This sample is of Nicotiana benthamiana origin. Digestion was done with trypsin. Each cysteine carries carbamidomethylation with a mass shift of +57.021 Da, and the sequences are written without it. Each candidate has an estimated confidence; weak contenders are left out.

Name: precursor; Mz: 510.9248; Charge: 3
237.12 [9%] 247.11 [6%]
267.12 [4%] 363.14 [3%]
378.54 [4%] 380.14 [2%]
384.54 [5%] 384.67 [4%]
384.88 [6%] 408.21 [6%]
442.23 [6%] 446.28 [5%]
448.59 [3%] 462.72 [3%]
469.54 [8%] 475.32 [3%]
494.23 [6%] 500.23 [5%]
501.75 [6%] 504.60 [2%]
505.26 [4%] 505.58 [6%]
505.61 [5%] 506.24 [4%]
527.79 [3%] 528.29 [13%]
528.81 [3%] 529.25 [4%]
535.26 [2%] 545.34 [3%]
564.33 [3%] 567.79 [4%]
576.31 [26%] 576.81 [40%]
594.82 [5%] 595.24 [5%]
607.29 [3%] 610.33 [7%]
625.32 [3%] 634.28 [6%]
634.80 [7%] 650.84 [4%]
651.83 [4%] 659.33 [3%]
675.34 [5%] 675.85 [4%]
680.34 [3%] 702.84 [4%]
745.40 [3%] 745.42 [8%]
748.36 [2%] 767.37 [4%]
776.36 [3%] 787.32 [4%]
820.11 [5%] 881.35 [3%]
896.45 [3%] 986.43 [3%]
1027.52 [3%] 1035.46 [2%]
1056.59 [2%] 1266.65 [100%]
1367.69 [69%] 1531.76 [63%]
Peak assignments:
- a2+, 237.12
- b2-H2O+, 247.11
- b3+, 380.14
- b7-H2O++, 384.67
- y4+, 446.28
- prec-NH3+++, 505.26
- y10++, 527.79
- y5+, 545.34
- y11-NH3++, 567.79
- y11++, 576.31
- internal-PTAHAE, 607.29
- y12-NH3++, 625.32
- y13-H2O++, 675.34
- y13-NH3++, 675.85
- y7+, 745.42
- b9+, 986.43
- y12+, 1266.65
- y13+, 1367.69
Likeliest peptide: YTDPTAHAEVTAVR
Conf.: firm
Modified residues: none | Intensity explained: 47% | Cleavages seen: 7 of 13 | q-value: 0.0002